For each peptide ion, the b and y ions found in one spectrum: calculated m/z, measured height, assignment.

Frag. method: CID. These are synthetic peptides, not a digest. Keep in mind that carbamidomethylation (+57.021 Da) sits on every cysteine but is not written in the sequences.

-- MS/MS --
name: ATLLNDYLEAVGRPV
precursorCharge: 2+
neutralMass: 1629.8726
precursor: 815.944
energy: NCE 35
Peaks
(286.176 1) [b_3]
(364.208 1) [y_7²⁺]
(371.240 9) [y_3]
(399.260 3) [b_4]
(428.262 53) [y_4]
(502.282 1) [y_9²⁺]
(513.303 3) [b_5]
(527.330 15) [y_5]
(598.367 19) [y_6]
(616.817 1) [y_11²⁺]
(628.330 3) [b_6]
(673.359 2) [y_12²⁺]
(708.878 77) [b_13²⁺]
(727.410 15) [y_7]
(729.901 1) [y_13²⁺]
(757.404 4) [b_14²⁺]
(780.425 1) [y_14²⁺]
(791.393 3) [b_7]
(840.494 8) [y_8]
(904.477 7) [b_8]
(1003.557 7) [y_9]
(1033.520 8) [b_9]
(1104.557 9) [b_10]
(1118.584 6) [y_10]
(1203.626 37) [b_11]
(1232.627 11) [y_11]
(1260.647 8) [b_12]
(1345.711 2) [y_12]
(1416.748 100) [b_13]
(1458.795 1) [y_13]

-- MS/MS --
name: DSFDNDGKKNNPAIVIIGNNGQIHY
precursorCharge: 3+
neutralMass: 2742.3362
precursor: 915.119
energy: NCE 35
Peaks
(309.156 1) [y_5²⁺]
(319.140 6) [y_2]
(350.135 2) [b_3]
(366.177 1) [y_6²⁺]
(423.199 1) [y_7²⁺]
(432.224 4) [y_3]
(440.178 1) [b_8²⁺]
(451.709 1) [y_8²⁺]
(465.162 6) [b_4]
(504.225 1) [b_9²⁺]
(508.251 3) [y_9²⁺]
(560.283 3) [y_4]
(561.247 3) [b_10²⁺]
(564.793 1) [y_10²⁺]
(579.205 5) [b_5]
(614.328 2) [y_11²⁺]
(617.304 11) [y_5]
(618.268 7) [b_11²⁺]
(666.794 3) [b_12²⁺]
(694.231 22) [b_6]
(702.313 14) [b_13²⁺]
(706.388 5) [y_13²⁺]
(731.347 11) [y_6]
(751.253 20) [b_7]
(754.915 4) [y_14²⁺]
(758.855 30) [b_14²⁺]
(808.389 59) [b_15²⁺]
(845.390 39) [y_7]
(864.931 100) [b_16²⁺]
(879.348 10) [b_8]
(902.411 82) [y_8]
(921.473 9) [b_17²⁺]

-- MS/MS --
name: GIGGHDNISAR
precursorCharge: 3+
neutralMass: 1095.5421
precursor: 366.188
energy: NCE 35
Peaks
(123.582 1) [y_2²⁺]
(167.098 2) [y_3²⁺]
(171.113 100) [b_2]
(175.119 1) [y_1]
(211.611 5) [b_5²⁺]
(223.640 2) [y_4²⁺]
(228.134 3) [b_3]
(246.156 6) [y_2]
(269.124 1) [b_6²⁺]
(280.661 1) [y_5²⁺]
(326.146 2) [b_7²⁺]
(333.188 52) [y_3]
(338.175 1) [y_6²⁺]
(382.688 34) [b_8²⁺]
(406.704 7) [y_7²⁺]
(422.215 1) [b_5]
(426.204 5) [b_9²⁺]
(435.215 12) [y_8²⁺]
(446.272 3) [y_4]
(463.726 16) [y_9²⁺]
(520.268 1) [y_10²⁺]
(537.242 1) [b_6]
(560.315 1) [y_5]
(651.284 4) [b_7]
(675.342 1) [y_6]
(764.369 1) [b_8]

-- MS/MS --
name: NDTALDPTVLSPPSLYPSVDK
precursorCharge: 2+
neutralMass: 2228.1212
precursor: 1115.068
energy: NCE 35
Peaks
(331.125 1) [b_3]
(361.208 1) [y_3]
(402.162 3) [b_4]
(448.240 3) [y_4]
(515.246 6) [b_5]
(545.293 29) [y_5]
(595.309 4) [y_11²⁺]
(630.273 21) [b_6]
(701.385 1) [y_13²⁺]
(708.356 16) [y_6]
(727.326 4) [b_7]
(800.435 6) [y_15²⁺]
(821.440 3) [y_7]
(828.373 5) [b_8]
(857.949 3) [y_16²⁺]
(908.472 4) [y_8]
(914.491 5) [y_17²⁺]
(927.442 34) [b_9]
(950.009 2) [y_18²⁺]
(1000.533 12) [y_19²⁺]
(1005.525 8) [y_9]
(1040.526 47) [b_10]
(1102.578 100) [y_10]
(1127.558 22) [b_11]
(1189.610 83) [y_11]
(1224.611 2) [b_12]
(1302.694 68) [y_12]
(1321.663 1) [b_13]
(1401.762 8) [y_13]
(1408.695 2) [b_14]
(1502.810 2) [y_14]
(1521.780 9) [b_15]
(1599.863 70) [y_15]
(1684.843 25) [b_16]
(1714.890 18) [y_16]
(1781.896 1) [b_17]
(1827.974 4) [y_17]
(1868.928 1) [b_18]
(1899.011 1) [y_18]
(1967.996 3) [b_19]

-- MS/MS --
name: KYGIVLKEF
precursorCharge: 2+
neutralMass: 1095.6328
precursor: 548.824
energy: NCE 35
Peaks
(166.086 8) [y_1]
(281.173 1) [b_5²⁺]
(292.166 12) [b_2]
(295.129 7) [y_2]
(318.192 1) [y_5²⁺]
(337.715 1) [b_6²⁺]
(349.187 2) [b_3]
(374.734 1) [y_6²⁺]
(403.245 1) [y_7²⁺]
(423.224 25) [y_3]
(462.271 18) [b_4]
(466.284 100) [b_8²⁺]
(484.776 3) [y_8²⁺]
(536.308 23) [y_4]
(561.340 16) [b_5]
(635.376 28) [y_5]
(674.424 44) [b_6]
(748.460 4) [y_6]
(802.519 64) [b_7]
(805.482 46) [y_7]
(931.561 13) [b_8]
(968.545 62) [y_8]

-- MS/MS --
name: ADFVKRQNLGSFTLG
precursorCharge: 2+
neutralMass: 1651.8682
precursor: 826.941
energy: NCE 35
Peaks
(290.171 1) [y_3]
(334.140 10) [b_3]
(423.235 1) [b_7²⁺]
(433.208 6) [b_4]
(437.239 2) [y_4]
(480.257 1) [b_8²⁺]
(524.271 2) [y_5]
(536.799 3) [b_9²⁺]
(561.303 2) [b_5]
(565.309 4) [b_10²⁺]
(581.293 3) [y_6]
(608.825 5) [b_11²⁺]
(610.841 11) [y_11²⁺]
(660.375 7) [y_12²⁺]
(682.359 21) [b_12²⁺]
(694.377 5) [y_7]
(717.404 10) [b_6]
(732.883 28) [b_13²⁺]
(733.909 100) [y_13²⁺]
(789.425 32) [b_14²⁺]
(791.423 6) [y_14²⁺]
(808.420 8) [y_8]
(845.463 7) [b_7]
(936.479 2) [y_9]
(959.506 15) [b_8]
(1072.590 36) [b_9]
(1092.580 18) [y_10]
(1129.611 12) [b_10]
(1216.643 5) [b_11]
(1220.675 8) [y_11]
(1319.743 1) [y_12]
(1363.712 4) [b_12]
(1464.759 1) [b_13]
(1466.811 1) [y_13]

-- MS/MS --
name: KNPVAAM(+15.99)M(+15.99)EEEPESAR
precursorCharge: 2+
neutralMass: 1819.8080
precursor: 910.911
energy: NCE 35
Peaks
(333.188 9) [y_3]
(340.198 1) [b_3]
(438.209 1) [b_8²⁺]
(439.266 5) [b_4]
(462.231 1) [y_4]
(473.709 1) [y_8²⁺]
(502.731 1) [b_9²⁺]
(510.303 7) [b_5]
(547.227 1) [y_9²⁺]
(559.283 84) [y_5]
(567.252 1) [b_10²⁺]
(581.341 7) [b_6]
(620.745 1) [y_10²⁺]
(656.263 1) [y_11²⁺]
(688.326 32) [y_6]
(728.376 5) [b_7]
(741.316 6) [y_13²⁺]
(744.821 2) [b_13²⁺]
(788.337 2) [b_14²⁺]
(789.842 100) [y_14²⁺]
(817.369 18) [y_7]
(875.411 15) [b_8]
(946.411 11) [y_8]
(1004.454 5) [b_9]
(1093.447 13) [y_9]
(1133.497 13) [b_10]
(1240.482 16) [y_10]
(1262.539 39) [b_11]
(1311.519 25) [y_11]
(1382.556 36) [y_12]
(1488.635 6) [b_13]
(1575.667 3) [b_14]
(1578.677 28) [y_14]
(1646.704 3) [b_15]
(1692.720 4) [y_15]

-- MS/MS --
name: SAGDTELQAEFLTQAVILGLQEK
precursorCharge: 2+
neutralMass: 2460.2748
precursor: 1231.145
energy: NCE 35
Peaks
(404.214 6) [y_3]
(432.173 1) [b_5]
(517.298 8) [y_4]
(561.215 4) [b_6]
(574.320 67) [y_5]
(600.353 1) [y_11²⁺]
(674.299 8) [b_7]
(687.404 65) [y_6]
(730.430 1) [y_13²⁺]
(800.488 85) [y_7]
(802.358 16) [b_8]
(830.469 1) [y_15²⁺]
(873.395 13) [b_9]
(894.499 1) [y_16²⁺]
(899.556 41) [y_8]
(970.593 63) [y_9]
(1002.437 20) [b_10]
(1015.562 1) [y_18²⁺]
(1098.652 41) [y_10]
(1123.599 2) [y_20²⁺]
(1149.506 21) [b_11]
(1187.629 4) [y_22²⁺]
(1199.699 100) [y_11]
(1262.590 19) [b_12]
(1312.783 59) [y_12]
(1363.638 13) [b_13]
(1459.852 80) [y_13]
(1491.696 16) [b_14]
(1562.733 19) [b_15]
(1588.895 49) [y_14]
(1659.932 51) [y_15]
(1661.802 44) [b_16]
(1774.886 27) [b_17]
(1787.990 25) [y_16]
(1887.970 22) [b_18]
(1901.074 13) [y_17]
(1944.991 4) [b_19]

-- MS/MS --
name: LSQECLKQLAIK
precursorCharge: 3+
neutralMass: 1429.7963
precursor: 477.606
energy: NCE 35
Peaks
(147.113 1) [y_1]
(166.121 1) [y_3²⁺]
(201.123 8) [b_2]
(222.663 1) [y_4²⁺]
(260.197 1) [y_2]
(286.692 1) [y_5²⁺]
(329.182 1) [b_3]
(331.234 1) [y_3]
(350.739 1) [y_6²⁺]
(407.281 1) [y_7²⁺]
(430.221 1) [b_7²⁺]
(444.318 1) [y_4]
(458.225 1) [b_4]
(487.297 2) [y_8²⁺]
(550.792 1) [b_9²⁺]
(551.818 7) [y_9²⁺]
(572.377 2) [y_5]
(586.311 1) [b_10²⁺]
(615.847 86) [y_10²⁺]
(618.255 1) [b_5]
(642.853 1) [b_11²⁺]
(659.363 100) [y_11²⁺]
(700.472 1) [y_6]
(731.339 1) [b_6]
(813.556 1) [y_7]
(859.434 1) [b_7]
(973.586 1) [y_8]
(987.493 1) [b_8]
(1102.629 1) [y_9]
(1171.614 1) [b_10]

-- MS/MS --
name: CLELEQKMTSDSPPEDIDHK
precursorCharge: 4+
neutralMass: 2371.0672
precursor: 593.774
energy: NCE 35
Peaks
(171.432 1) [y_4³⁺]
(200.103 1) [y_3²⁺]
(256.645 6) [y_4²⁺]
(274.122 23) [b_2]
(284.172 18) [y_2]
(285.140 6) [y_7³⁺]
(314.158 7) [y_5²⁺]
(317.491 5) [y_8³⁺]
(346.501 4) [y_9³⁺]
(399.199 6) [y_3]
(403.165 24) [b_3]
(427.206 11) [y_7²⁺]
(451.226 10) [b_7²⁺]
(475.733 92) [y_8²⁺]
(491.217 19) [y_13³⁺]
(512.283 18) [y_4]
(516.249 27) [b_4]
(519.249 90) [y_9²⁺]
(567.270 27) [b_9²⁺]
(576.602 100) [y_15³⁺]
(619.616 7) [y_16³⁺]
(620.278 19) [y_11²⁺]
(627.310 22) [y_5]
(645.291 20) [b_5]
(657.311 37) [y_17³⁺]
(668.300 36) [b_11²⁺]
(670.802 48) [y_12²⁺]
(711.816 57) [b_12²⁺]
(736.322 20) [y_13²⁺]
(738.019 14) [y_19³⁺]
(742.661 17) [b_19³⁺]
(756.352 69) [y_6]
(760.342 16) [b_13²⁺]
(773.350 24) [b_6]
(800.370 6) [y_14²⁺]
(808.868 5) [b_14²⁺]
(853.405 82) [y_7]
(864.399 5) [y_15²⁺]
(873.390 2) [b_15²⁺]
(901.445 9) [b_7]
(928.920 3) [y_16²⁺]
(930.903 5) [b_16²⁺]
(950.458 11) [y_8]
(985.462 5) [y_17²⁺]
(987.445 2) [b_17²⁺]
(1032.485 4) [b_8]
(1037.490 2) [y_9]
(1044.959 2) [b_18²⁺]
(1049.984 1) [y_18²⁺]
(1113.488 3) [b_19²⁺]
(1133.533 5) [b_9]
(1152.517 1) [y_10]
(1220.565 1) [b_10]
(1239.549 1) [y_11]
(1335.592 1) [b_11]
(1340.596 1) [y_12]
(1422.624 1) [b_12]